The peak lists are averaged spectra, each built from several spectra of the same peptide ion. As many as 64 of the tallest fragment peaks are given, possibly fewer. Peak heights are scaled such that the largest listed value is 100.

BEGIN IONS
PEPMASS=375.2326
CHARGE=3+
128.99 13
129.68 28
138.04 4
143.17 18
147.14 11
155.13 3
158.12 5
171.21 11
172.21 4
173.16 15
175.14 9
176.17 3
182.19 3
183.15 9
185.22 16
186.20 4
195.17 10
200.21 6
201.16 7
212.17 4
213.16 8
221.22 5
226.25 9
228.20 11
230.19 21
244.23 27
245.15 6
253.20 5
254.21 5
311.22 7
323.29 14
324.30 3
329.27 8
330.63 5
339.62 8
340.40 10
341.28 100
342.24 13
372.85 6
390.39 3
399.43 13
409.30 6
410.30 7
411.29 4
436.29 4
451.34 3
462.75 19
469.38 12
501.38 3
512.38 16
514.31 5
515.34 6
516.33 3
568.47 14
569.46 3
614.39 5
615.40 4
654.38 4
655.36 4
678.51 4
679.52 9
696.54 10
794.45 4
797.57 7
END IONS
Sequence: GGIVTQVKPPK - 0.99
Molecular formula: C51H90N14O14; Matched intensity: 41%; Bond coverage: 8 of 10; Residues the ladder does not order: G1-I3
Peak annotations:
147.14: y1
171.21: y3^2
200.21: a3
226.25: y2-H2O
228.20: b3
244.23: y2
323.29: y3-H2O
341.28: y3
399.43: y7^2
410.30: b5-H2O
451.34: y4-H2O
469.38: y4
568.47: y5
569.46: y5 isotope
696.54: y6
797.57: y7

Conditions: Sample: Zea mays. Fragmentation was carried out by HCD. Fragment m/z values are accurate only to about 0.5.